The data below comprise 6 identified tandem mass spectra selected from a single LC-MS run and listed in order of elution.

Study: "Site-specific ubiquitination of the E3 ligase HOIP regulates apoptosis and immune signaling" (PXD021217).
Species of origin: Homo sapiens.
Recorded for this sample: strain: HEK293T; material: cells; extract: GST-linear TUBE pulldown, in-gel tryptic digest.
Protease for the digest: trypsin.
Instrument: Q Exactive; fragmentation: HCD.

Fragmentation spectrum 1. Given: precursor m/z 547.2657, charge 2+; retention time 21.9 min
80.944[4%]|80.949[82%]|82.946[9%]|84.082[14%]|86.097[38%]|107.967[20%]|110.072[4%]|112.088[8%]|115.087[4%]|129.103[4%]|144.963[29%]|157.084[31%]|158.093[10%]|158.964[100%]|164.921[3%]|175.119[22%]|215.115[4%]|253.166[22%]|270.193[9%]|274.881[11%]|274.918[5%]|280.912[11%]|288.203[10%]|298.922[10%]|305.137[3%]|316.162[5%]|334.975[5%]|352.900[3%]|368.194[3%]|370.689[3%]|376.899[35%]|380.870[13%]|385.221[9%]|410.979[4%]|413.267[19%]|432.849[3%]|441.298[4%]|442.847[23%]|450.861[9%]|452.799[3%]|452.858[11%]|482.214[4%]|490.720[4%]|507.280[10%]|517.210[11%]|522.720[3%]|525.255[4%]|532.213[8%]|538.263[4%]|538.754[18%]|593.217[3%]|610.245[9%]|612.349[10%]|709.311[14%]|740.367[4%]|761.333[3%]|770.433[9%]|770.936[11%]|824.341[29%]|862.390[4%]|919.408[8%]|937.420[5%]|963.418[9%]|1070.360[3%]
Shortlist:
1. IRDVQC[+45.9877]TGR	high
Protein match: Phosphoribosylformylglycinamidine synthase (PFAS, O15067)
Fragment ions:
80.944[4%] [?]|80.949[82%] [?]|82.946[9%] [?]|84.082[14%] [?]|86.097[38%] [immonium L/I]|107.967[20%] [?]|110.072[4%] [?]|112.088[8%] [immonium R-NH3]|115.087[4%] [?]|129.103[4%] [?]|144.963[29%] [?]|157.084[31%] [?]|158.093[10%] [y1-NH3]|158.964[100%] [?]|164.921[3%] [?]|175.119[22%] [y1]|215.115[4%] [y2-NH3]|253.166[22%] [b2-NH3]|270.193[9%] [b2]|274.881[11%] [?]|274.918[5%] [?]|280.912[11%] [?]|288.203[10%] [?]|298.922[10%] [?]|305.137[3%] [?]|316.162[5%] [y3-NH3]|334.975[5%] [?]|352.900[3%] [?]|368.194[3%] [b3-NH3]|370.689[3%] [?]|376.899[35%] [?]|380.870[13%] [?]|385.221[9%] [b3]|410.979[4%] [?]|413.267[19%] [?]|432.849[3%] [?]|441.298[4%] [?]|442.847[23%] [?]|450.861[9%] [?]|452.799[3%] [?]|452.858[11%] [?]|482.214[4%] [y8-NH3^2+]|490.720[4%] [y8^2+]|507.280[10%] [?]|517.210[11%] [?]|522.720[3%] [?]|525.255[4%] [?]|532.213[8%] [?]|538.263[4%] [prec-H2O^2+]|538.754[18%] [prec-NH3^2+]|593.217[3%] [y5-NH3]|610.245[9%] [y5]|612.349[10%] [b5]|709.311[14%] [y6]|740.367[4%] [?]|761.333[3%] [b6]|770.433[9%] [?]|770.936[11%] [?]|824.341[29%] [y7]|862.390[4%] [b7]|919.408[8%] [b8]|937.420[5%] [?]|963.418[9%] [y8-NH3]|1070.360[3%] [?]

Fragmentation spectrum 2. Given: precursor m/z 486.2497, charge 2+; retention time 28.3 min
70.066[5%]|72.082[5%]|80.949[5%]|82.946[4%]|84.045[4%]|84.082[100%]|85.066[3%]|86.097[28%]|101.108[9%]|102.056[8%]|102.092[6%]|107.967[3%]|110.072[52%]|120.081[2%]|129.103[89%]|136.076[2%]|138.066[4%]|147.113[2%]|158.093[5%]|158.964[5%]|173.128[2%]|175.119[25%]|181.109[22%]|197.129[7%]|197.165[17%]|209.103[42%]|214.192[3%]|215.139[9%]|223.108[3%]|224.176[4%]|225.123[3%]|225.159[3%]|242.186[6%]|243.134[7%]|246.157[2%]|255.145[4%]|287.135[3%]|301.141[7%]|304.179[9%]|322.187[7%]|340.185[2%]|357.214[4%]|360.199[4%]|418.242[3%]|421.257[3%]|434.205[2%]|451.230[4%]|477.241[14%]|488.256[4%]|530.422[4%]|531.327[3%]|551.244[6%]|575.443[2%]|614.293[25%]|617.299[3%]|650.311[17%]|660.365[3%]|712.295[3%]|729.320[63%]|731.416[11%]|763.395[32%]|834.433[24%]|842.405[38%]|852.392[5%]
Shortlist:
1. HAIVIC[+45.9877]NR	high
Protein match: Coatomer subunit alpha (COPA, P53621)
Fragment ions:
70.066[5%] [?]|72.082[5%] [immonium V]|80.949[5%] [?]|82.946[4%] [?]|84.045[4%] [?]|84.082[100%] [?]|85.066[3%] [?]|86.097[28%] [immonium L/I]|101.108[9%] [?]|102.056[8%] [?]|102.092[6%] [?]|107.967[3%] [?]|110.072[52%] [immonium H]|120.081[2%] [?]|129.103[89%] [?]|136.076[2%] [?]|138.066[4%] [?]|147.113[2%] [?]|158.093[5%] [y1-NH3]|158.964[5%] [?]|173.128[2%] [?]|175.119[25%] [y1]|181.109[22%] [a2]|197.129[7%] [?]|197.165[17%] [?]|209.103[42%] [b2]|214.192[3%] [?]|215.139[9%] [?]|223.108[3%] [?]|224.176[4%] [?]|225.123[3%] [?]|225.159[3%] [?]|242.186[6%] [?]|243.134[7%] [?]|246.157[2%] [?]|255.145[4%] [?]|287.135[3%] [?]|301.141[7%] [?]|304.179[9%] [b3-H2O]|322.187[7%] [b3]|340.185[2%] [?]|357.214[4%] [?]|360.199[4%] [?]|418.242[3%] [?]|421.257[3%] [b4]|434.205[2%] [?]|451.230[4%] [?]|477.241[14%] [prec-H2O^2+]|488.256[4%] [?]|530.422[4%] [?]|531.327[3%] [?]|551.244[6%] [y4]|575.443[2%] [?]|614.293[25%] [?]|617.299[3%] [?]|650.311[17%] [y5]|660.365[3%] [?]|712.295[3%] [?]|729.320[63%] [?]|731.416[11%] [?]|763.395[32%] [y6]|834.433[24%] [y7]|842.405[38%] [?]|852.392[5%] [?]

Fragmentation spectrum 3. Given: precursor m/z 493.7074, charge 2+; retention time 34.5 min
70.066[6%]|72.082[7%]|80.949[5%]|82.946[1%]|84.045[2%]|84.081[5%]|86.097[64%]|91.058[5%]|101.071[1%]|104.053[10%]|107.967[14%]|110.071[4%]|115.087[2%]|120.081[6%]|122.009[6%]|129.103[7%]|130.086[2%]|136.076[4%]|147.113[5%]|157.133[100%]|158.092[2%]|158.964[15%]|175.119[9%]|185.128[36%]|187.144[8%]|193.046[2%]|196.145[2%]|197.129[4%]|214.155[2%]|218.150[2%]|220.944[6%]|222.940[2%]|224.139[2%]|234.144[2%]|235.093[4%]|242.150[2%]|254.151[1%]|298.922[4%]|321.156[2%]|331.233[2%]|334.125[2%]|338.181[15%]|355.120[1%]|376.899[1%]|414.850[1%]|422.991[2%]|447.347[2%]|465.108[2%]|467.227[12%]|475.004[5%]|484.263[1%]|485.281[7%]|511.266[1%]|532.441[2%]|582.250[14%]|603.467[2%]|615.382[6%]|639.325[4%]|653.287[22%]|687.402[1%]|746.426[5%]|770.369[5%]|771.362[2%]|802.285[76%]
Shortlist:
1. ALC[+45.9877]ADEYR	high
Protein match: Insulin receptor substrate 4 (IRS4, O14654)
Fragment ions:
70.066[6%] [?]|72.082[7%] [?]|80.949[5%] [?]|82.946[1%] [?]|84.045[2%] [immonium E-H2O]|84.081[5%] [?]|86.097[64%] [immonium L/I]|91.058[5%] [?]|101.071[1%] [?]|104.053[10%] [?]|107.967[14%] [?]|110.071[4%] [?]|115.087[2%] [?]|120.081[6%] [?]|122.009[6%] [?]|129.103[7%] [?]|130.086[2%] [?]|136.076[4%] [immonium Y]|147.113[5%] [?]|157.133[100%] [a2]|158.092[2%] [y1-NH3]|158.964[15%] [?]|175.119[9%] [y1]|185.128[36%] [b2]|187.144[8%] [?]|193.046[2%] [?]|196.145[2%] [?]|197.129[4%] [?]|214.155[2%] [?]|218.150[2%] [?]|220.944[6%] [?]|222.940[2%] [?]|224.139[2%] [?]|234.144[2%] [?]|235.093[4%] [?]|242.150[2%] [?]|254.151[1%] [?]|298.922[4%] [?]|321.156[2%] [y2-NH3]|331.233[2%] [?]|334.125[2%] [b3]|338.181[15%] [y2]|355.120[1%] [?]|376.899[1%] [?]|414.850[1%] [?]|422.991[2%] [?]|447.347[2%] [?]|465.108[2%] [internal-C[+45.9877]ADE]|467.227[12%] [y3]|475.004[5%] [?]|484.263[1%] [?]|485.281[7%] [?]|511.266[1%] [?]|532.441[2%] [?]|582.250[14%] [y4]|603.467[2%] [?]|615.382[6%] [?]|639.325[4%] [?]|653.287[22%] [y5]|687.402[1%] [?]|746.426[5%] [?]|770.369[5%] [?]|771.362[2%] [?]|802.285[76%] [y6]

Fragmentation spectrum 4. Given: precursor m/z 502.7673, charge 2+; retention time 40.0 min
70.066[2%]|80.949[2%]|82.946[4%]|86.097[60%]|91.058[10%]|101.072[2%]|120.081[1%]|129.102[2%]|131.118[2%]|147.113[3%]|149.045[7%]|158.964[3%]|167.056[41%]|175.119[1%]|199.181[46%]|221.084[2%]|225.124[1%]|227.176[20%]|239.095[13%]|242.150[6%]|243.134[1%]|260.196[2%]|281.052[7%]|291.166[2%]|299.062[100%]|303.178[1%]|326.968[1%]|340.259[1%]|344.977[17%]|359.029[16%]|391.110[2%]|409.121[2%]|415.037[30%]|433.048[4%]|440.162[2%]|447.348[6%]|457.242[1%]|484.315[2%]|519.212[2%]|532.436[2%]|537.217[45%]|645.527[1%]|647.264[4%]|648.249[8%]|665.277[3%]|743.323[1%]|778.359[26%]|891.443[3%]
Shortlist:
1. IILQPC[+45.9877]GSK	high
Protein match: Corneodesmosin (CDSN, Q15517)
Fragment ions:
70.066[2%] [immonium P]|80.949[2%] [?]|82.946[4%] [?]|86.097[60%] [immonium L/I]|91.058[10%] [?]|101.072[2%] [immonium Q]|120.081[1%] [?]|129.102[2%] [y1-H2O]|131.118[2%] [?]|147.113[3%] [y1]|149.045[7%] [?]|158.964[3%] [?]|167.056[41%] [?]|175.119[1%] [?]|199.181[46%] [a2]|221.084[2%] [?]|225.124[1%] [?]|227.176[20%] [b2]|239.095[13%] [?]|242.150[6%] [internal-LQ]|243.134[1%] [?]|260.196[2%] [?]|281.052[7%] [?]|291.166[2%] [y3]|299.062[100%] [?]|303.178[1%] [?]|326.968[1%] [?]|340.259[1%] [b3]|344.977[17%] [?]|359.029[16%] [?]|391.110[2%] [internal-PC[+45.9877]GS]|409.121[2%] [?]|415.037[30%] [?]|433.048[4%] [?]|440.162[2%] [y4]|447.348[6%] [?]|457.242[1%] [?]|484.315[2%] [?]|519.212[2%] [y5-H2O]|532.436[2%] [?]|537.217[45%] [y5]|645.527[1%] [?]|647.264[4%] [y6-H2O]|648.249[8%] [y6-NH3]|665.277[3%] [y6]|743.323[1%] [?]|778.359[26%] [y7]|891.443[3%] [y8]

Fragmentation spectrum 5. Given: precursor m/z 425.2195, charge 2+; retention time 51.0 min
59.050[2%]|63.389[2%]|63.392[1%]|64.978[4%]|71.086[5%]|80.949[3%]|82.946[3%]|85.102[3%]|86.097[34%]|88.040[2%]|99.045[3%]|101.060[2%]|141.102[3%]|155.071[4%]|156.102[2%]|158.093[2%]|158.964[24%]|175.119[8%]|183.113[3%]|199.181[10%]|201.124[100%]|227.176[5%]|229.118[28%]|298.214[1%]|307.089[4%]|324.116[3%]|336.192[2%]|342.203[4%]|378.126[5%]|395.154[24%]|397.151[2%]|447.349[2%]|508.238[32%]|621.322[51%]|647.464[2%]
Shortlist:
1. DILIAC[+45.9877]R	high
Protein match: Leucine-rich PPR motif-containing protein, mitochondrial (LRPPRC, P42704)
Fragment ions:
59.050[2%] [?]|63.389[2%] [?]|63.392[1%] [?]|64.978[4%] [?]|71.086[5%] [?]|80.949[3%] [?]|82.946[3%] [?]|85.102[3%] [?]|86.097[34%] [immonium L/I]|88.040[2%] [a1]|99.045[3%] [?]|101.060[2%] [?]|141.102[3%] [?]|155.071[4%] [?]|156.102[2%] [?]|158.093[2%] [y1-NH3]|158.964[24%] [?]|175.119[8%] [y1]|183.113[3%] [?]|199.181[10%] [internal-IL-CO]|201.124[100%] [a2]|227.176[5%] [internal-IL]|229.118[28%] [b2]|298.214[1%] [internal-LIA]|307.089[4%] [y2-NH3]|324.116[3%] [y2]|336.192[2%] [?]|342.203[4%] [b3]|378.126[5%] [y3-NH3]|395.154[24%] [y3]|397.151[2%] [?]|447.349[2%] [?]|508.238[32%] [y4]|621.322[51%] [y5]|647.464[2%] [?]

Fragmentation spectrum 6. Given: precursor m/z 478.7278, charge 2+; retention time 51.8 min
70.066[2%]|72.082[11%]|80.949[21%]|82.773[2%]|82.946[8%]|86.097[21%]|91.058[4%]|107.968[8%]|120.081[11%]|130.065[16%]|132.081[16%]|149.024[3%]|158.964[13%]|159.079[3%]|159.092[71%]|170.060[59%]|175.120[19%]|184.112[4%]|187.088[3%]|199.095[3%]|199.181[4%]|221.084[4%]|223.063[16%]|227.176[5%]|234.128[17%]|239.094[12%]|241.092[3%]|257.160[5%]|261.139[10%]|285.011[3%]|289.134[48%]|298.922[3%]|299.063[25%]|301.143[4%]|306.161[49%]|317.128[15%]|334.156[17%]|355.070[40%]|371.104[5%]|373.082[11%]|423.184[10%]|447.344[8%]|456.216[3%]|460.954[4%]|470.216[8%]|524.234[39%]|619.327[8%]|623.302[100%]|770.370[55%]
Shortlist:
1. WFVTC[+45.9877]VR	high
Protein match: Valine--tRNA ligase (VARS1, P26640)
Fragment ions:
70.066[2%] [?]|72.082[11%] [immonium V]|80.949[21%] [?]|82.773[2%] [?]|82.946[8%] [?]|86.097[21%] [?]|91.058[4%] [?]|107.968[8%] [?]|120.081[11%] [immonium F]|130.065[16%] [?]|132.081[16%] [?]|149.024[3%] [?]|158.964[13%] [?]|159.079[3%] [?]|159.092[71%] [immonium W]|170.060[59%] [?]|175.120[19%] [y1]|184.112[4%] [?]|187.088[3%] [?]|199.095[3%] [?]|199.181[4%] [?]|221.084[4%] [?]|223.063[16%] [?]|227.176[5%] [?]|234.128[17%] [?]|239.094[12%] [?]|241.092[3%] [?]|257.160[5%] [y2-NH3]|261.139[10%] [?]|285.011[3%] [?]|289.134[48%] [?]|298.922[3%] [?]|299.063[25%] [?]|301.143[4%] [?]|306.161[49%] [a2]|317.128[15%] [?]|334.156[17%] [b2]|355.070[40%] [?]|371.104[5%] [?]|373.082[11%] [?]|423.184[10%] [y3]|447.344[8%] [?]|456.216[3%] [?]|460.954[4%] [?]|470.216[8%] [prec-NH3^2+]|524.234[39%] [y4]|619.327[8%] [?]|623.302[100%] [y5]|770.370[55%] [y6]